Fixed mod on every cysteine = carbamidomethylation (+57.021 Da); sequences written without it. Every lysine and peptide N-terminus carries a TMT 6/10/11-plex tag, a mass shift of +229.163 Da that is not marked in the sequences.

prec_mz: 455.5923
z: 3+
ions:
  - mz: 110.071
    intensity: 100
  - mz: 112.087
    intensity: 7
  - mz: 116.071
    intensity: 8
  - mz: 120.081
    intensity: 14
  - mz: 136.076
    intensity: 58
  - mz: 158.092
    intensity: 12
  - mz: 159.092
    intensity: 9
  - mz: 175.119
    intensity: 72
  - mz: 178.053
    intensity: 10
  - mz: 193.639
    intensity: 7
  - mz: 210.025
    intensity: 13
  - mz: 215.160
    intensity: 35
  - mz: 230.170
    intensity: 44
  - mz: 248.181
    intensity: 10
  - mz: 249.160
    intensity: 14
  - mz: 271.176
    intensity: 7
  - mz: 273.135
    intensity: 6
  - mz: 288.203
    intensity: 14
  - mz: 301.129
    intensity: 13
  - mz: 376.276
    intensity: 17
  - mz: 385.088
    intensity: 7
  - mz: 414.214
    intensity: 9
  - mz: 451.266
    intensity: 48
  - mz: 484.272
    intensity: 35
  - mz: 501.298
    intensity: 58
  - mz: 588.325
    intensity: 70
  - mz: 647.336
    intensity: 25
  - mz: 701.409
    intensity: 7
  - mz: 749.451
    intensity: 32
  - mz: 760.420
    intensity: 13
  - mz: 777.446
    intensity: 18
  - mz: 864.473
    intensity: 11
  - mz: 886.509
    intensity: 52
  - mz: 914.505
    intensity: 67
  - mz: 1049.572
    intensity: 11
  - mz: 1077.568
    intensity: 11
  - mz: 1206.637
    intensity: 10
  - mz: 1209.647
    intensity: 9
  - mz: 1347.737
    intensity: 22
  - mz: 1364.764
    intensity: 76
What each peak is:
175.119 → y1 +R
288.203 → y2 +I
451.266 → y3 +Y
588.325 → y4 +H
701.409 → y5 +L
864.473 → y6 +Y
193.639 → b1(2+) +R
501.298 → b2 +D
777.446 → b4 +YL
914.505 → b5 +H
1077.568 → b6 +Y
158.092 → y1-NH3
271.176 → y2-NH3
484.272 → b2-NH3
647.336 → b3-NH3
760.420 → b4-NH3
749.451 → a4
886.509 → a5
1049.572 → a6
1364.764 → precursor
273.135 → int. HY-CO
301.129 → int. HY
414.214 → int. YLH
110.071 → Imm-H
112.087 → Imm-R-NH3
136.076 → Imm-Y
230.170 → tag ion
Likeliest peptide: RDYLHYIR
Confidence: confident
Chemical formula: C60[13C]4H98N17[15N]O15
Mass error: -0.9 ppm
Intensity explained: 83%
Bonds covered: 7 of 7
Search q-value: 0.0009
Species: Homo sapiens
Precursor neutral mass: 1363.755 Da
Order not fixed by the main ion series: none

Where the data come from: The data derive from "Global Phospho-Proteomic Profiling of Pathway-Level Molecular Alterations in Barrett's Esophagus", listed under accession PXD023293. The sample is from Homo sapiens. Recorded for this sample: material: esophageal biopsy; multiplexed: Barrett's esophagus, paired adjacent normal and non-Barrett's control biopsies. The enzyme used for digestion was trypsin. Instrument: Q Exactive HF-X. Fragments with a clear isotope pattern were recalculated as singly charged ions.